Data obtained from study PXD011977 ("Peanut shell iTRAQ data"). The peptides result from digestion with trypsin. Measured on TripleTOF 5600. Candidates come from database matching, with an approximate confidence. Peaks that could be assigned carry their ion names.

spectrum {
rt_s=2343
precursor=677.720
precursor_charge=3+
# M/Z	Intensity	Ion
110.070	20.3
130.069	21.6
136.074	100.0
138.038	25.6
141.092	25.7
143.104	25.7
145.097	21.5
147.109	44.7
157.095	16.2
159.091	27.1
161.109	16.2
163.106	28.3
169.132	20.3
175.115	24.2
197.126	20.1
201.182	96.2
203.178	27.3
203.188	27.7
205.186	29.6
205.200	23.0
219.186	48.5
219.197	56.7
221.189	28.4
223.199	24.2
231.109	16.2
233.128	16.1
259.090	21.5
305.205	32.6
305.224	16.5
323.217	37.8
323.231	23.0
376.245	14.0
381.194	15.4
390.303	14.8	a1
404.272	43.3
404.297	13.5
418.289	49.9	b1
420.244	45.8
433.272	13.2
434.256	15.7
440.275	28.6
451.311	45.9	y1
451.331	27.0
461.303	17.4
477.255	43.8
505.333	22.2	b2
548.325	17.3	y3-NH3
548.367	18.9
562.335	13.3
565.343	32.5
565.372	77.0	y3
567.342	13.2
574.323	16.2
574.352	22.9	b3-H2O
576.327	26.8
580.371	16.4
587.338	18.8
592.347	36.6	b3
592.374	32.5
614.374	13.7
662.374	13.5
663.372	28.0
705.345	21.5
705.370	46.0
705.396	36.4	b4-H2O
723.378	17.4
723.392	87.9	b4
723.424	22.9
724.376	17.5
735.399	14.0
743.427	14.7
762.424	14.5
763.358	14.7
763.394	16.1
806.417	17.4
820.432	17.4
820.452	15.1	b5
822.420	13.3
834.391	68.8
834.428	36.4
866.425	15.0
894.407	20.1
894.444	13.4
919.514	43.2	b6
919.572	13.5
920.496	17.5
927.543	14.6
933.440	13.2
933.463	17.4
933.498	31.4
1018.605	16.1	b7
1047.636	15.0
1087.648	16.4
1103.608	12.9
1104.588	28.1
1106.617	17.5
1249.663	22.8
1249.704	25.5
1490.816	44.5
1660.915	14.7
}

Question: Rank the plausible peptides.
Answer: [+304.2054]-ISSMPVVSFTIGGK[+304.2054] (90%)